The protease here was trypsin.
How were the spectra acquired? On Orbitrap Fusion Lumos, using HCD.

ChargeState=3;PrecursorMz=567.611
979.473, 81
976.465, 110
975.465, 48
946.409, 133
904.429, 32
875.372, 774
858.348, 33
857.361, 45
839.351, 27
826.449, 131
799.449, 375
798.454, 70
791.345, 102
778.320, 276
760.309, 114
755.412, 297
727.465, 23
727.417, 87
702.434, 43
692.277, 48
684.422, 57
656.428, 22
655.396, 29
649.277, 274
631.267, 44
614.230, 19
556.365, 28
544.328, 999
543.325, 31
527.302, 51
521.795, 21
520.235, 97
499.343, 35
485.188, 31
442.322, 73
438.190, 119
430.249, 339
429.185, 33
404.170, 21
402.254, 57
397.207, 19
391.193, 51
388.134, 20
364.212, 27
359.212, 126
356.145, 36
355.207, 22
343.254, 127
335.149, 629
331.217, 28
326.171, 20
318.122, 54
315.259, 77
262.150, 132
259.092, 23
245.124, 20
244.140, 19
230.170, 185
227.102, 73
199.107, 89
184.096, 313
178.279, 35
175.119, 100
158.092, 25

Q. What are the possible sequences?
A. [TMT6plex]-EAPK[Succinyl]APEEEESR (confidence 90%)

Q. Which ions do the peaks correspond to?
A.
y1 175.12
y2 262.15
y3 391.19
y4 520.24
y5 649.28
y6 778.32
y7 875.37
y7^2 438.19
y8 946.41
b1 359.21
b2 430.25
b3 527.30
b4 755.41
b5 826.45
y1-NH3 158.09
y2-H2O 244.14
y2-NH3 245.12
y5-H2O 631.27
y6-H2O 760.31
y7-H2O 857.36
y7-NH3 858.35
y7-H2O^2 429.19
a1 331.22
a2 402.25
a4 727.42
a5 798.45
internal-PE-CO 199.11
internal-PE 227.10
internal-EE 259.09
internal-PK[Succinyl] 326.17
internal-PEE 356.15
internal-EEE 388.13
internal-APK[Succinyl] 397.21
internal-PEEE 485.19
internal-PEEEE 614.23
cleaved tag 230.17

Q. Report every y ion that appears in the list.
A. y1, y2, y3, y4, y5, y6, y7 and y8.

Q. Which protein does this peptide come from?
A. C4a anaphylatoxin (LOC481722, A0A8P0PB17, Canis lupus), residues 1608 to 1619 (other genes whose proteins hold it: 1).